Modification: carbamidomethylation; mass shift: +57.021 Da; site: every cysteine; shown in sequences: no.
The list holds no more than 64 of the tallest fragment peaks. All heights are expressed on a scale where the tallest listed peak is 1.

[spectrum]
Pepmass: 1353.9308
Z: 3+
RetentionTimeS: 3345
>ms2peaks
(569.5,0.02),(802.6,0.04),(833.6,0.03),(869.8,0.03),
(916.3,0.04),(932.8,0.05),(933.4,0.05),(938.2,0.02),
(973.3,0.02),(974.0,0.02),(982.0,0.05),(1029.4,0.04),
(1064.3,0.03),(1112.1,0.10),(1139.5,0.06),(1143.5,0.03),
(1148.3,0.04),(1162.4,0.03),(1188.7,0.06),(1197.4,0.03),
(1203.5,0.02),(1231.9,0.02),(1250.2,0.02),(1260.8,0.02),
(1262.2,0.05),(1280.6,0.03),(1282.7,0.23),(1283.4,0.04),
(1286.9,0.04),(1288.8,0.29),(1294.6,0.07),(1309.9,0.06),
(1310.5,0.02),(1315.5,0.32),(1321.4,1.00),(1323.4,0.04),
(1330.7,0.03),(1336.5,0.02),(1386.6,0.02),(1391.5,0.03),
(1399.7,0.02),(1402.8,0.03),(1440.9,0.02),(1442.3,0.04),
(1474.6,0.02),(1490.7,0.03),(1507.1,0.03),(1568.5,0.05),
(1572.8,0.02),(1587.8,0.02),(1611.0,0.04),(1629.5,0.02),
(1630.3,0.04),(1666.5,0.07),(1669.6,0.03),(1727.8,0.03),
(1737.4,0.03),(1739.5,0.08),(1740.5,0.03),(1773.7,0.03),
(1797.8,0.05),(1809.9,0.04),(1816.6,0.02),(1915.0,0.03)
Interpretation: DFTQDYDYITKS(+79.97)LS(+79.97)PYPKAPS(+79.97)PEFLNGNNSVVGR
Estimated confidence: low, 40%
Competing matches: DFT(+79.97)QDYDYITKSLS(+79.97)PYPKAPS(+79.97)PEFLNGNNSVVGR [very low, 20%]; DFTQDYDYIT(+79.97)KSLS(+79.97)PYPKAPS(+79.97)PEFLNGNNSVVGR [very low, 10%]; other [very low, 30%]
Same sequence; the site is what is uncertain.
Measured neutral mass: 4058.771 Da
Interpreted peaks (first sequence): 1321.4 p-H3PO4³⁺; 1315.5 y33³⁺; 1282.7 y33-H3PO4³⁺; 1112.1 y20²⁺; 1739.5 b14-H3PO4; 982.0 y18²⁺; 1568.5 y15-H3PO4; 932.8 y18-H3PO4²⁺; 1148.3 b19-H3PO4²⁺; 916.3 y9; 1029.4 y10; 1740.5 b14-H3PO4 13C; 1280.6 b21-H3PO4²⁺; 1629.5 b26²⁺; 1399.7 y24²⁺

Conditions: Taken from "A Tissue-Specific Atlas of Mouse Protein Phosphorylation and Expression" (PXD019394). Source organism: Mus musculus. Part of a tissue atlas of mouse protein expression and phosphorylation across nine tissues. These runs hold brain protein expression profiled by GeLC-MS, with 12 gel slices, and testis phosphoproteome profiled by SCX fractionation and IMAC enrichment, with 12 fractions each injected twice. Cleaved with trypsin. Mass spectrometer LTQ Orbitrap, fragmentation CID. Fragment m/z values are accurate only to about 0.5.